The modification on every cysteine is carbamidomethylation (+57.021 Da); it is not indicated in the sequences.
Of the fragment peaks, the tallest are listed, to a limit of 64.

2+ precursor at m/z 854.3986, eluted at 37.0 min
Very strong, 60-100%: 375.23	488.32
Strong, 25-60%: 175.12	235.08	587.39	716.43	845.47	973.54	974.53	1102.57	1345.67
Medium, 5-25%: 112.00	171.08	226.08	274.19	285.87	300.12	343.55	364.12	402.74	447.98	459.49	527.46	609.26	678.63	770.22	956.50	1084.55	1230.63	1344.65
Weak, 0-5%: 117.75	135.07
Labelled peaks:
- y1, 175.12
- y2, 274.19
- y3, 375.23
- y4, 488.32
- y5, 587.39
- y6, 716.43
- y7, 845.47
- y8, 973.54
- y9, 1102.57
- y10, 1230.63
- b2, 235.08
- b3, 364.12
- y8-NH3, 956.50
- y9-H2O, 1084.55
- b2-CH4SO, 171.08
- b3-CH4SO, 300.12
Candidate peptides:
1) M[+15.9949]SENQEQEEVITVR (prob. 99%)
Mods: oxidation on M1 | Calculated mass: 1706.7781 Da | Bonds covered: 12 of 13 | Source protein: Sorting nexin-11 (SNX11, Q9Y5W9) | Taxon: Homo sapiens | Precursor neutral mass: 1706.783 Da | Order not shown by the fragments: M1-S2

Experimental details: Sample from Homo sapiens. enzyme=trypsin. Fragmentation method: HCD.